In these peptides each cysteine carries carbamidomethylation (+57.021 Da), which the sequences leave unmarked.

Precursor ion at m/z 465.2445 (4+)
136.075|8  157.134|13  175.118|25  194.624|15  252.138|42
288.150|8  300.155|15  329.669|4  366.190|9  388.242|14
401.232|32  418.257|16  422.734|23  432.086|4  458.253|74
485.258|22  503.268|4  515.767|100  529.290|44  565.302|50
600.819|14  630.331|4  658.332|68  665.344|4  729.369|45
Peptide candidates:
1) RMLQEAVDALLDN[Deamidated]GRR: 0.99
Mods: deamidation on N13
Precursor mass error: -2.0 ppm
Explained intensity: 93%
Bond coverage: 12 of 15
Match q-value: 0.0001
From protein: DNA-directed RNA polymerase subunit beta' (rpoC, Q88QP1)
Observed mass: 1856.949 Da
Order taken from the database: R1-M2, L11-D12, G14-R15
Peak assignments:
175.118	y1
194.624	y3++
252.138	y4++
288.150	b2
300.155	EAV internal
329.669	b5++
366.190	y6++
388.242	y3
401.232	b3
422.734	y7++
458.253	y8++
485.258	y4-H2O
503.268	y4
515.767	y9++
529.290	b4
565.302	y10++
600.819	y11++
658.332	b5
665.344	y12++
729.369	b6

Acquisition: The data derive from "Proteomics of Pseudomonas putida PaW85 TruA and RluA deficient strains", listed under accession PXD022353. Source species: Pseudomonas putida KT2440. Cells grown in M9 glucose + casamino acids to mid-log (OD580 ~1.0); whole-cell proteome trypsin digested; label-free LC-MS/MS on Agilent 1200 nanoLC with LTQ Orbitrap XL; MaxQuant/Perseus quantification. Recorded for this sample: strain: PaW85 (KT2440 isogenic); material: whole cells; genotype: wild type; medium: M9 glucose + casamino acids; time: mid-log phase. The peptides come from proteins digested with trypsin. MS instrument: LTQ Orbitrap XL.